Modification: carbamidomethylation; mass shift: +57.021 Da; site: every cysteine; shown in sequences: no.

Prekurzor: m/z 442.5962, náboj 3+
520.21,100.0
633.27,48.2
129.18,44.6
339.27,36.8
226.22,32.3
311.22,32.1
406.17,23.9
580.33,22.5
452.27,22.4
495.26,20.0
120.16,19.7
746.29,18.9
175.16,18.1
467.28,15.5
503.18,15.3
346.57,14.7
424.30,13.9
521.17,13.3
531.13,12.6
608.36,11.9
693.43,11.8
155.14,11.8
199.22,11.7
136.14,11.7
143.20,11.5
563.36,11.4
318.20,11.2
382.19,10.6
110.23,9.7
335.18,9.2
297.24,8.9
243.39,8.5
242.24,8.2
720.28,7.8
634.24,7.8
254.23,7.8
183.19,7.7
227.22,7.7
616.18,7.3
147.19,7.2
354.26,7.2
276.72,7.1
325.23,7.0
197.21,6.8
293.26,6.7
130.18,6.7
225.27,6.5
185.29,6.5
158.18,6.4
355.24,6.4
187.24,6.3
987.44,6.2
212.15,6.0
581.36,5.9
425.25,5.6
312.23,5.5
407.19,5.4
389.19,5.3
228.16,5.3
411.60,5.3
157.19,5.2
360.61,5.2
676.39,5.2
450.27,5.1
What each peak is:
175.16,y1
242.24,b2
311.22,a3
318.20,y2-NH3
335.18,y2
339.27,b3
389.19,y3-NH3
406.17,y3
407.19,y3 13C
450.27,b5-NH3
452.27,b9-NH3²⁺ or b9-H2O²⁺
467.28,b5
503.18,y4-NH3
520.21,y4
521.17,y4 13C
563.36,b6-NH3
580.33,b6
581.36,b6 13C
633.27,y5
634.24,y5 13C
676.39,b7-NH3
693.43,b7
746.29,y6
987.44,y9
First choice: LKPGAILINACR
How sure: near certain, 98%
PTMs: only the fixed ones
Formula: C58H104N18O15S
Monoisotopic mass: 1324.7649 Da
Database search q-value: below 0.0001

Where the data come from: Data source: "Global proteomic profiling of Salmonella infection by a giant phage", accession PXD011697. Species of origin: Salmonella phage SPN3US. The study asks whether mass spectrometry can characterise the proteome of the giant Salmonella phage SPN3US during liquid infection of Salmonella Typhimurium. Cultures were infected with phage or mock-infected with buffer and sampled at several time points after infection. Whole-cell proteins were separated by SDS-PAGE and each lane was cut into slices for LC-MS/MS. Sample conditions: material: cells; medium: M9CA medium with glucose. Peptides were produced with trypsin as the protease. Mass spectrometer used: Orbitrap Fusion Lumos. Expect fragment mass errors of up to 0.5 m/z.